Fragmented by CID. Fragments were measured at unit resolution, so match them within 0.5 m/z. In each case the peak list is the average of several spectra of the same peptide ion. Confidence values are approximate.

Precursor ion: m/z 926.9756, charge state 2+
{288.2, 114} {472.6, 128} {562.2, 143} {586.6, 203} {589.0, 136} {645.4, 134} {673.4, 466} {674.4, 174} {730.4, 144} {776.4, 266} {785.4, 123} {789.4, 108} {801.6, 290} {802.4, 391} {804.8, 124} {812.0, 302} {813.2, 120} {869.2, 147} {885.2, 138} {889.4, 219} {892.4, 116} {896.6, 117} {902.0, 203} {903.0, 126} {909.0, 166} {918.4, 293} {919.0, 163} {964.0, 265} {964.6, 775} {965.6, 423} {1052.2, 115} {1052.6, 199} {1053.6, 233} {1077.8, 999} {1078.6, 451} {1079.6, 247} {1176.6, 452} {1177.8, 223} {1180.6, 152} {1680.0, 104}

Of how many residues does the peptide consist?
16 amino acid residues.

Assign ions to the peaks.
288.2: y2 +LR | 472.6: y4 +AI | 586.6: y5 +N | 673.4: y6 +S | 801.6: y7 +Q | 964.6: y8 +Y | 1077.8: y9 +L | 1176.6: y10 +V | 589.0: y10++ | 645.4: y11++ +L | 789.4: y14++ +DGD | 776.4: b7 | 889.4: b8 +L | 1052.6: b9 +Y | 1180.6: b10 +Q | 674.4: y6 iso1 | 965.6: y8 iso1

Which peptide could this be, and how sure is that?
* FEDGDLVLYQSNAILR 99%

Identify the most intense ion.
For m/z 1077.8, the assignment is y9: the last 9 residues (LYQSNAILR), charge 1+.

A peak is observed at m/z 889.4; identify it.
At m/z 889.4 the ion is b8, which denotes the first 8 residues (FEDGDLVL), charge 1+.

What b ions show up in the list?
b7, b8, b9 and b10.

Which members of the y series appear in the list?
y2, y4, y5, y6, y7, y8, y9, y10, y11 and y14.